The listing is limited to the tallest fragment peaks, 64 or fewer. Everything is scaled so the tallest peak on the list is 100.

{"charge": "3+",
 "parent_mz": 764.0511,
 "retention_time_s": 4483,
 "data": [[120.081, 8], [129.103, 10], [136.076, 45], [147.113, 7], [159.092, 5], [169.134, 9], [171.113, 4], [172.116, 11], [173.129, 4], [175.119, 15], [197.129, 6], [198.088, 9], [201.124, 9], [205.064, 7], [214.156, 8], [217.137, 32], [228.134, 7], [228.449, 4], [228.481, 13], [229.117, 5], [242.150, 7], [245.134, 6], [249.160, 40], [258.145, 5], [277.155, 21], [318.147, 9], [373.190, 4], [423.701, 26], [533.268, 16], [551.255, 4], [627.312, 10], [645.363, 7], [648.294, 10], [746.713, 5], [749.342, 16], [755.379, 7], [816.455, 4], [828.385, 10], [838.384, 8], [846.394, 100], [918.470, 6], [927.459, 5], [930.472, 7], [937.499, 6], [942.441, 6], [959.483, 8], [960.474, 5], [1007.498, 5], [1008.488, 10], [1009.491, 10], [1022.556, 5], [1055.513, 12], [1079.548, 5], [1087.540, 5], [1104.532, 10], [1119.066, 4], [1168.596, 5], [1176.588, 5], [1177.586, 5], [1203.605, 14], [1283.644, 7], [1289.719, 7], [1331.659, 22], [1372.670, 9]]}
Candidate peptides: {"YLLDYLHGEVQIPTDEQTR": "very high, 99%"}
Chemical formula: C102H156N26O34 | Precursor mass error: +1.6 ppm | Matched intensity: 58% | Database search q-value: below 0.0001 | Protein: BTB/POZ domain-containing protein KCTD18 (KCTD18, Q6PI47) | Protein positions: 67-85 | Protein's organism: Homo sapiens | Measured neutral mass: 2289.131 Da
Assignments: imm Y = 136.076, y1 = 175.119, LD-CO internal = 201.124, QI-CO internal = 214.156, VQ internal = 228.134, LD internal = 229.117, QI internal = 242.150, a2 = 249.160, b2 = 277.155, y7(2+) = 423.701, y4 = 533.268, y5 = 648.294, y6 = 749.342, y7-H2O = 828.385, y7 = 846.394, b7 = 918.470, y8 = 959.483, y17(2+) = 1007.498, y9 = 1087.540, b9 = 1104.532, y10-H2O = 1168.596, b10 = 1203.605, b11 = 1331.659, y12 = 1372.670
Probably mixed in: M[Oxidation]GLVDQLVEPLGPGLKPPEER [z=3] - b2 = 205.064, b3 = 318.147, y5 = 627.312, y9 = 1022.556, y12 = 1289.719

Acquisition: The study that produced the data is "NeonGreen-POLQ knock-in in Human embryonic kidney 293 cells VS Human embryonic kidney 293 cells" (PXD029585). The biological source of the sample is Homo sapiens. Sample details: strain: HEK-293T; material: nuclear extract; extract: mNeonGreen-Trap immunoprecipitation. The sample was digested using trypsin. Fragment spectra were generated by HCD and measured on Orbitrap Exploris 480.